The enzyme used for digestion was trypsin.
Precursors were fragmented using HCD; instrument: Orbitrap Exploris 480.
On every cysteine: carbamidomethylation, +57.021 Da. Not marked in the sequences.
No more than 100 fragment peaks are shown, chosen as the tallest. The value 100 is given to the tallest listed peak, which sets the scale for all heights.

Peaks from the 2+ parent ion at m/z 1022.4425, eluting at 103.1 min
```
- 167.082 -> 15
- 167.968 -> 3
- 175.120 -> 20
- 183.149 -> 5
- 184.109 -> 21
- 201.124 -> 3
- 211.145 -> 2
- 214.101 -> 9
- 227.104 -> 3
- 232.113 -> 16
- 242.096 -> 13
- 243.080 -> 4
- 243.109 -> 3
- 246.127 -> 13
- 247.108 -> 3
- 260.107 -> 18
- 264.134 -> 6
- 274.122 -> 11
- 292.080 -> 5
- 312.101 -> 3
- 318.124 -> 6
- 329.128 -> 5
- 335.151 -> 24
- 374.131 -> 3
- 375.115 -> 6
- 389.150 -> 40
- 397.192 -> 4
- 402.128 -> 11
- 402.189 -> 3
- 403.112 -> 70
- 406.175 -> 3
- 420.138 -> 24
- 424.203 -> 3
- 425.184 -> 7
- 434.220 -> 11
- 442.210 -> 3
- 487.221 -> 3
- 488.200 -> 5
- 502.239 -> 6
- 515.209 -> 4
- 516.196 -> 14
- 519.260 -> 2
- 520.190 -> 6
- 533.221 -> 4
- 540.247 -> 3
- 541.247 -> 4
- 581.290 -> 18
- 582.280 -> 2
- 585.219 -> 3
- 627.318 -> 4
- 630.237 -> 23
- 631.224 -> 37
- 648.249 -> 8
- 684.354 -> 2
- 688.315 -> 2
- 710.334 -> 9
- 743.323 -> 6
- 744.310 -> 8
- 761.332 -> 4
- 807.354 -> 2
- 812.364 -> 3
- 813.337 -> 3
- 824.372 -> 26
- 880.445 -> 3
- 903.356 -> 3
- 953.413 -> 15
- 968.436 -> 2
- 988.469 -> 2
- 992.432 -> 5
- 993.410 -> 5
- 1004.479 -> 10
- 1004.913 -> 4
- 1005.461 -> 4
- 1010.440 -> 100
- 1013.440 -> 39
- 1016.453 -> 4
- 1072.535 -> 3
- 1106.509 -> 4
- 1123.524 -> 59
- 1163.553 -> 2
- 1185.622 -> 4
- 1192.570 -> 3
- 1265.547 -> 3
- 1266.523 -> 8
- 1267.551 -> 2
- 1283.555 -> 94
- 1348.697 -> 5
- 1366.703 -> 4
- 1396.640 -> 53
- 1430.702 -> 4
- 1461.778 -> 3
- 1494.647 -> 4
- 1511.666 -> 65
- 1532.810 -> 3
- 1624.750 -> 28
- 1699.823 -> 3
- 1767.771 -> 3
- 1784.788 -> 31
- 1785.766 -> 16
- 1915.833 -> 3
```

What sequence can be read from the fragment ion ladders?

The 2+ precursor at m/z 1022.4425 corresponds to a neutral mass of 2042.870 Da.

y fragments, read from the C-terminus, starting with one water and one proton (19.018):
y1 175.120: +156.102 = R
y2 335.151: +160.031 = C(+57.02)
y3 434.220: +99.069 = V
y4 581.290: +147.070 = F
y5 710.334: +129.044 = E
y6 824.372: +114.038 = N
y7 953.413: +129.041 = E
y8 1010.440: +57.027 = G
y9 1123.524: +113.084 = L/I
y10 1283.555: +160.031 = C(+57.02)
y11 1396.640: +113.085 = L/I
y12 1511.666: +115.026 = D
y13 1624.750: +113.084 = L/I
y14 1784.788: +160.038 = C(+57.02)
y15 1915.833: +131.045 = M
Intact peptide (MH+) less the final y ion: 128.04 = Q

Here is the b series, read from the N-terminus and starting from a proton (1.007):
b2 260.107: +259.100 = perhaps C(+57.02) + V, or M + Q (order unknown)
b3 420.138: +160.031 = C(+57.02)
b4 533.221: +113.083 = L/I
b5 648.249: +115.028 = D
b6 761.332: +113.083 = L/I

The matching sequence is QMCLDLCLGENEFVCR, which has a calculated mass of 2042.868 Da. These steps cannot tell L from I.

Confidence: 99%
Assigned peaks:
  175.120 y1
  232.113 a2
  242.096 b2-H2O
  243.080 b2-NH3
  246.127 internal CL-CO
  260.107 b2
  274.122 internal CL
  292.080 internal MC
  318.124 y2-NH3
  335.151 y2
  389.150 internal CLD
  402.128 b3-H2O
  403.112 b3-NH3
  420.138 b3
  434.220 y3
  515.209 b4-H2O
  516.196 b4-NH3
  520.190 internal MCLD
  533.221 b4
  581.290 y4
  630.237 b5-H2O
  631.224 b5-NH3
  648.249 b5
  710.334 y5
  743.323 b6-H2O
  744.310 b6-NH3
  761.332 b6
  807.354 y6-NH3
  824.372 y6
  903.356 b7-H2O
  953.413 y7
  992.432 y8-H2O
  993.410 y8-NH3
  1010.440 y8
  1013.440 prec-H2O²⁺
  1123.524 y9
  1265.547 y10-H2O
  1266.523 y10-NH3
  1283.555 y10
  1396.640 y11
  1494.647 y12-NH3
  1511.666 y12
  1624.750 y13
  1767.771 y14-NH3
  1784.788 y14
  1915.833 y15